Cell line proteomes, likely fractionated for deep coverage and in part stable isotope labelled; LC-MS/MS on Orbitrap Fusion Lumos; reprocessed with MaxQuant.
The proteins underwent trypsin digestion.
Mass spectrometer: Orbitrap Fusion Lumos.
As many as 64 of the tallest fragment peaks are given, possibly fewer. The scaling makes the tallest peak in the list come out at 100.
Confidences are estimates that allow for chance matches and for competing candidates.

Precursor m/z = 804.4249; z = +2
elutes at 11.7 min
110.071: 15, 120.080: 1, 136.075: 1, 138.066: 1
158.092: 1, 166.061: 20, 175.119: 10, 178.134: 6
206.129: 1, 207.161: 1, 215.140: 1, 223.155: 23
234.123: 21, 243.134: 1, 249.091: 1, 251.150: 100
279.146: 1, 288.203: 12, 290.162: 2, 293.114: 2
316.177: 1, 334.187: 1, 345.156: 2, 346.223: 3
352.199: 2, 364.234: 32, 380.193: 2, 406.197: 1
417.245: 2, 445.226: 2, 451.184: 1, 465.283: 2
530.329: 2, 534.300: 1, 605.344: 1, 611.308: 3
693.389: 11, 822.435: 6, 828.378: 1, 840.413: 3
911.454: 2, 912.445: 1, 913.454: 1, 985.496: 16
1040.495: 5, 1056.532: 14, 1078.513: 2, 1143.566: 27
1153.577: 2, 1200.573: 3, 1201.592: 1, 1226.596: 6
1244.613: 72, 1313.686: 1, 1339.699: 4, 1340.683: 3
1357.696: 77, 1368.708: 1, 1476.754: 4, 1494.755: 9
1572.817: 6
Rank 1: LHLTSAYEYLELR [uncertain] or LHITSAYEYLELR [uncertain]
Mass alone cannot separate the I and L versions.
Measured neutral mass: 1606.835 Da
Peak annotations, taking the likeliest candidate:
ion	m/z
b2	251.150
y11	1357.696
y10	1244.613
b3	364.234
y9	1143.566
a2	223.155
y7	985.496
Imm-H	110.071
y8	1056.532
y2	288.203
y5	693.389
y1	175.119
y12	1494.755
y6	822.435
y10-H2O	1226.596
y12-H2O	1476.754
y11-NH3	1340.683
b3-H2O	346.223
b4	465.283
int HLT	352.199
y3	417.245
y4	530.329
b9	1078.513
int YE	293.114
Imm-Y	136.075
int LT	215.140
int LE	243.134
b5-H2O	534.300
y1-NH3	158.092
int SAYE	451.184
b6-H2O	605.344
int EYL	406.197
int HLT-H2O	334.187